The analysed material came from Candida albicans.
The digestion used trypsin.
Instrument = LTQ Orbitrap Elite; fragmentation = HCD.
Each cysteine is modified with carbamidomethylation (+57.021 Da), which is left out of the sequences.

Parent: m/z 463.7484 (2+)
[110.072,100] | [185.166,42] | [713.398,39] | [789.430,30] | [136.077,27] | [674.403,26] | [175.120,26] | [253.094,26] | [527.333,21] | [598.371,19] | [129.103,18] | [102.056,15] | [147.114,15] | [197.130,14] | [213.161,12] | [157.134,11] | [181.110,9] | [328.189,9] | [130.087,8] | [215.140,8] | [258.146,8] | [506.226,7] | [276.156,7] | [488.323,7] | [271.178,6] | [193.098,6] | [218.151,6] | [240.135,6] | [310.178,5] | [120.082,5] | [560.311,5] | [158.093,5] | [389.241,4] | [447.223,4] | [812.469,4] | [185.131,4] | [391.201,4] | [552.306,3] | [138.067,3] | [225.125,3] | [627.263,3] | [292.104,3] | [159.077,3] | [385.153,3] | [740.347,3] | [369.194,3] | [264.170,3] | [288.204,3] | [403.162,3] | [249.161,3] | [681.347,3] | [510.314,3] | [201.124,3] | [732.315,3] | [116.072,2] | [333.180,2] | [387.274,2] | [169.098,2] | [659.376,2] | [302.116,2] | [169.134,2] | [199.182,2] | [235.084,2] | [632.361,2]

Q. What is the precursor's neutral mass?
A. Taking the proton mass 1.00728 off the m/z and then multiplying by 2 gives 925.482 Da.

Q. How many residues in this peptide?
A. Residues: 7.

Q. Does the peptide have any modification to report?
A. Nope.

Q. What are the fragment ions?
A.
  175.120 y1
  288.204 y2
  387.274 y3
  488.323 y4
  674.403 y5
  789.430 y6
  253.094 b2
  158.093 y1-NH3
  271.178 y2-NH3
  235.084 b2-H2O
  385.153 int DWT-H2O
  403.162 int DWT
  110.072 immonium H

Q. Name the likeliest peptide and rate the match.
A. HDWTVLR
Confidence in the match: 0.99
Probably co-isolated: LVDAPAAIR, charge 2, m/z 463.28; its peaks: b2 213.161, b3 328.189, y5 527.333, y6 598.371, y7 713.398, y8 812.469